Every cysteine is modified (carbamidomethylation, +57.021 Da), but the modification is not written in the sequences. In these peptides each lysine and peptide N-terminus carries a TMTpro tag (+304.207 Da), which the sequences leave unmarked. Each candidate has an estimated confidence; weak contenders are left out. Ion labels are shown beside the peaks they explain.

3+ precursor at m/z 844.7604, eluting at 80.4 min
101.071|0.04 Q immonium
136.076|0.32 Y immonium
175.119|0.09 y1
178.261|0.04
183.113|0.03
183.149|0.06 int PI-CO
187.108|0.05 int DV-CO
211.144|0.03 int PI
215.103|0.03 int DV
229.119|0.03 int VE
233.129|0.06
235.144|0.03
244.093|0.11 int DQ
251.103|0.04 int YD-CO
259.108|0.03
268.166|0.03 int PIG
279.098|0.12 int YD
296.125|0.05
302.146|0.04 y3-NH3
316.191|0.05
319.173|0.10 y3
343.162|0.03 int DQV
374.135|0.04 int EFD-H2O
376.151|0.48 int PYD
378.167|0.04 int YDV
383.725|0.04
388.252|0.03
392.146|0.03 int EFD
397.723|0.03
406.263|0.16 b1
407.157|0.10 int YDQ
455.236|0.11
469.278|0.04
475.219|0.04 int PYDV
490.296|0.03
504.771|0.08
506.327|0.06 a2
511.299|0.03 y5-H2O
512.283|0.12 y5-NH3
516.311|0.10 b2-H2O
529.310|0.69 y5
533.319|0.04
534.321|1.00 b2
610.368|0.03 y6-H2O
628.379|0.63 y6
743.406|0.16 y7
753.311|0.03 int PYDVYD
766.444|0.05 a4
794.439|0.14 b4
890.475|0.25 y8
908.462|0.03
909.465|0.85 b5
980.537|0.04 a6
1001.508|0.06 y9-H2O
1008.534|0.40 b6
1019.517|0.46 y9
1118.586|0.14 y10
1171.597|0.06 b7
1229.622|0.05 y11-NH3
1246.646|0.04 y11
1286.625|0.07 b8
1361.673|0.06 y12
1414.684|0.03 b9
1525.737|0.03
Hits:
* TQPYDVYDQVEFDVPIGSR, probability 99%
Mods: only the fixed ones
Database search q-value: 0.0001
Precursor neutral mass: 2531.259 Da
Order not fixed by the main ion series: P3-Y4, P15-I16, G17-S18

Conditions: This one is from Mus musculus. The sample: material: heart. Proteins were subjected to digestion with trypsin. Recorded with HCD fragmentation (instrument: Orbitrap Fusion Lumos).